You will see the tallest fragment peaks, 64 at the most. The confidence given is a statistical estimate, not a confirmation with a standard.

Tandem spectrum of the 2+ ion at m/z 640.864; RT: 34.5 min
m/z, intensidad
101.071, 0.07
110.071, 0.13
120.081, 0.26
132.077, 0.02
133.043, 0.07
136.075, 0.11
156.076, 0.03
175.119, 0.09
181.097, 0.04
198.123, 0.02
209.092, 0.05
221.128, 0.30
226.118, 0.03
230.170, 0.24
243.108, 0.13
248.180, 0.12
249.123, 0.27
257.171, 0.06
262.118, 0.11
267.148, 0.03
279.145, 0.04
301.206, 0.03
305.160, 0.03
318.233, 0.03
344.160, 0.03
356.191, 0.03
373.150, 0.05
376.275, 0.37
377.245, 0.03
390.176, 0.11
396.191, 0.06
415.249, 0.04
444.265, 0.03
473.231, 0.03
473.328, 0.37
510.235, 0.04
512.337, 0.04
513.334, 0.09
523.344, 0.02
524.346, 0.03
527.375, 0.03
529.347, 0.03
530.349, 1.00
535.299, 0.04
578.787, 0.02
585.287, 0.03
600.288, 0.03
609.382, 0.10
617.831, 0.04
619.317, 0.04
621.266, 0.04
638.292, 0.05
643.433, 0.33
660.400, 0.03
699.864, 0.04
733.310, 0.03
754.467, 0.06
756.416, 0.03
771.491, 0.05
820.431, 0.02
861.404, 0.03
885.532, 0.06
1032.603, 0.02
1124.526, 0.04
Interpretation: TFFNQIGPK[TMT6plex] (0.99)
Modified residues: a TMT 6/10/11-plex tag on K9
Chemical formula: C58[13C]4H94N13[15N]O15
Calculated mass: 1279.7128 Da
Cleavages seen: 7 of 8
Measured neutral mass: 1279.713 Da
Peaks accounted for:
m/z 530.349: y3
m/z 473.328: y2
m/z 376.275: y1
m/z 643.433: y4
m/z 221.128: a2
m/z 249.123: b2
m/z 120.081: imm. F
m/z 230.170: whole tag
m/z 243.108: internal NQ
m/z 390.176: internal FNQ
m/z 262.118: internal FN
m/z 101.071: imm. Q
m/z 396.191: b3
m/z 754.467: y5-NH3
m/z 885.532: y6
m/z 638.292: b5
m/z 771.491: y5
m/z 510.235: b4
m/z 621.266: b5-NH3
m/z 512.337: y3-H2O
m/z 356.191: internal NQI
m/z 1032.603: y7

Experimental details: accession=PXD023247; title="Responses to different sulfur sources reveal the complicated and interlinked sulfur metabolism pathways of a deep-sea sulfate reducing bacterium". Source species: Oceanidesulfovibrio marinus. Sample conditions: run type: fraction series; strain: CS1; material: cells. Protease used: trypsin. Data were collected with HCD fragmentation on Q Exactive Plus.